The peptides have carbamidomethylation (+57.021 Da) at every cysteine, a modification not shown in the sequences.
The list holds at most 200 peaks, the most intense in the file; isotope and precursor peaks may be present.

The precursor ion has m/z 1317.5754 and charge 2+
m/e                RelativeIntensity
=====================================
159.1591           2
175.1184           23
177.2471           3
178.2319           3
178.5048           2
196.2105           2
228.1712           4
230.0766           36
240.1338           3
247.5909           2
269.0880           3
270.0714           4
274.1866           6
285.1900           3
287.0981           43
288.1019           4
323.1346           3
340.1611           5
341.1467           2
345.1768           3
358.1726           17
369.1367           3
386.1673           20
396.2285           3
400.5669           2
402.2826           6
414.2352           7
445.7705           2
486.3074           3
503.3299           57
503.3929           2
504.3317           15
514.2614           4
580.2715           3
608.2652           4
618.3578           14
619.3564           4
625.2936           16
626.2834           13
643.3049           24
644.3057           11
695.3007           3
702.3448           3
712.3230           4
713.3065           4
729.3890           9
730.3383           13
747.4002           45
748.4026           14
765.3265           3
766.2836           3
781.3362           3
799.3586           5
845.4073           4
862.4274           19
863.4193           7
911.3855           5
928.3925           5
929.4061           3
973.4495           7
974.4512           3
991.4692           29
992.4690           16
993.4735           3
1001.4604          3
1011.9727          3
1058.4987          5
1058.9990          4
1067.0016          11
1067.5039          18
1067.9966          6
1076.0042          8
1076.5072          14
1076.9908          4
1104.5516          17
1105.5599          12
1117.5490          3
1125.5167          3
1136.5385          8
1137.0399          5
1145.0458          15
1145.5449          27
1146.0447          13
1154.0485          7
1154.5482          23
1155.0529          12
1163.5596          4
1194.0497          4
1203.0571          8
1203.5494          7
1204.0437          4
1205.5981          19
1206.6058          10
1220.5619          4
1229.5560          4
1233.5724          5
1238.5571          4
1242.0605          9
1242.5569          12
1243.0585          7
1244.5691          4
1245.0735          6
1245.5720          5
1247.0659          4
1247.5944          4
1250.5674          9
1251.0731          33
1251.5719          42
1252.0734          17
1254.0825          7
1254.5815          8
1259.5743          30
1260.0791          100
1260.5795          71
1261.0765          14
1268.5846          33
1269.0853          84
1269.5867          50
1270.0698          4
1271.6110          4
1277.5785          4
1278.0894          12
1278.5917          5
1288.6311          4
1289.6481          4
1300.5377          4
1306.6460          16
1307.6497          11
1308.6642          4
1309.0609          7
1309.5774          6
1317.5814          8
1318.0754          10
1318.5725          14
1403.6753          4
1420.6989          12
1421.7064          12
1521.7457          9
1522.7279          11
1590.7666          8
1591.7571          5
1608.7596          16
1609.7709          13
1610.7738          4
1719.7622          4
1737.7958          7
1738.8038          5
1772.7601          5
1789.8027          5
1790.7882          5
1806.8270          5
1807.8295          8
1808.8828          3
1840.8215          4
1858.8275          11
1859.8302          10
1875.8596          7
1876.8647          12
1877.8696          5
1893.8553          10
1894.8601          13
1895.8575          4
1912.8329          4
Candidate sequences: {"NDGVKESS[+79.9663]ESTNTTIEDEDTKVR": "95%"}
Molecular formula: C101H169N30O50P
Calculated monoisotopic mass: 2633.1341 Da
Mass error: +0.8 ppm
Backbone bonds with an ion: 21 of 22
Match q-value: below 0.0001
Taxon: Mus musculus
Ions assigned: 175.12 -> y1 | 228.17 -> int. VK | 230.08 -> b2 | 269.09 -> b3-H2O | 270.07 -> b3-NH3 | 274.19 -> y2 | 285.19 -> int. GVK | 287.10 -> b3 | 288.10 -> b3 iso1 | 345.18 -> int. KES | 358.17 -> a4 | 369.14 -> b4-NH3 | 386.17 -> b4 | 402.28 -> y3 | 414.24 -> int. GVKE | 486.31 -> y4-NH3 | 503.33 -> y4 | 504.33 -> y4 iso1 | 514.26 -> b5 | 618.36 -> y5 | 619.36 -> y5 iso1 | 625.29 -> b6-H2O | 626.28 -> b6-NH3 | 643.30 -> b6 | 644.31 -> b6 iso1 | 702.34 -> y12-NH3 2+ | 712.32 -> b7-H2O | 713.31 -> b7-NH3 | 729.39 -> y6-H2O | 730.34 -> b7 | 747.40 -> y6 | 748.40 -> y6 iso1 | 799.36 -> b8-H3PO4 | 845.41 -> y7-NH3 | 862.43 -> y7 | 928.39 -> b9-H3PO4 | 973.45 -> y8-H2O | 974.45 -> y8-H2O iso1 | 991.47 -> y8 | 992.47 -> y8 iso1 | 993.47 -> y8 iso2 | 1076.00 -> y19-H3PO4 2+ | 1076.51 -> y19-H3PO4 2+ iso1 | 1104.55 -> y9 | 1105.56 -> y9 iso1 | 1154.05 -> y21-H3PO4 2+ | 1205.60 -> y10 | 1206.61 -> y10 iso1 | 1268.58 -> precursor-H3PO4 2+ | 1269.09 -> precursor-H3PO4 2+ iso1 | 1269.59 -> precursor-H3PO4 2+ iso2 | 1288.63 -> y11-H2O | 1306.65 -> y11 | 1307.65 -> y11 iso1 | 1308.66 -> y11 iso2 | 1309.06 -> precursor-NH3 2+ | 1317.58 -> precursor 2+ | 1318.08 -> precursor 2+ iso1 | 1318.57 -> precursor 2+ iso2 | 1403.68 -> y12-NH3 | 1420.70 -> y12 | 1421.71 -> y12 iso1 | 1521.75 -> y13 | 1590.77 -> y14-H2O | 1591.76 -> y14-H2O iso1 | 1608.76 -> y14 | 1609.77 -> y14 iso1 | 1610.77 -> y14 iso2 | 1737.80 -> y15 | 1738.80 -> y15 iso1 | 1806.83 -> y16-H3PO4 | 1807.83 -> y16-H3PO4 iso1 | 1893.86 -> y17-H3PO4 | 1894.86 -> y17-H3PO4 iso1 | 1895.86 -> y17-H3PO4 iso2

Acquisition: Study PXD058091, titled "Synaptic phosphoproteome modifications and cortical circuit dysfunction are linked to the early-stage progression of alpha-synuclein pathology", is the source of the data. The analysed material came from Mus musculus. Digestion: trypsin. Fragmentation by HCD; spectra measured on Orbitrap Fusion Lumos.